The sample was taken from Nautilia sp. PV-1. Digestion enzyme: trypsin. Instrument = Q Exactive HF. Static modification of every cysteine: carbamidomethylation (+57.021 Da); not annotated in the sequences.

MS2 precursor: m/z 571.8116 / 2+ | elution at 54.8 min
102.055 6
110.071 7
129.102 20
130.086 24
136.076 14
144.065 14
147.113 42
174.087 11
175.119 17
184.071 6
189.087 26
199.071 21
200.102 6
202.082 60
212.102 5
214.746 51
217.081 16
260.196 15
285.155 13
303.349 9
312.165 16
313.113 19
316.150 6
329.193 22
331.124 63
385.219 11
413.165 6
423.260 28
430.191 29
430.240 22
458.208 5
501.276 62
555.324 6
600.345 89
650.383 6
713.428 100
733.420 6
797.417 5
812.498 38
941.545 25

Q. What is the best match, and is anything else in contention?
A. NSEVIVATPGR
Reliability: near certain

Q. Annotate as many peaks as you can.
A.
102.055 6 imm E
110.071 7 ?
129.102 20 ?
130.086 24 ?
136.076 14 ?
144.065 14 ?
147.113 42 ?
174.087 11 a2
175.119 17 y1
184.071 6 b2-H2O
189.087 26 SE-CO internal
199.071 21 SE-H2O internal
200.102 6 ?
202.082 60 b2
212.102 5 ?
214.746 51 ?
217.081 16 SE internal
260.196 15 ?
285.155 13 ?
303.349 9 ?
312.165 16 y3-NH3
313.113 19 b3-H2O
316.150 6 SEV internal
329.193 22 y3
331.124 63 b3
385.219 11 ?
413.165 6 b4-NH3
423.260 28 ?
430.191 29 b4
430.240 22 y4
458.208 5 ?
501.276 62 y5
555.324 6 ?
600.345 89 y6
650.383 6 ?
713.428 100 y7
733.420 6 ?
797.417 5 ?
812.498 38 y8
941.545 25 y9

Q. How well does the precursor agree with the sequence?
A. theoretical_mz=571.8118; error=-0.4 ppm.

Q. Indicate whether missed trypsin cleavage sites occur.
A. The peptide contains none.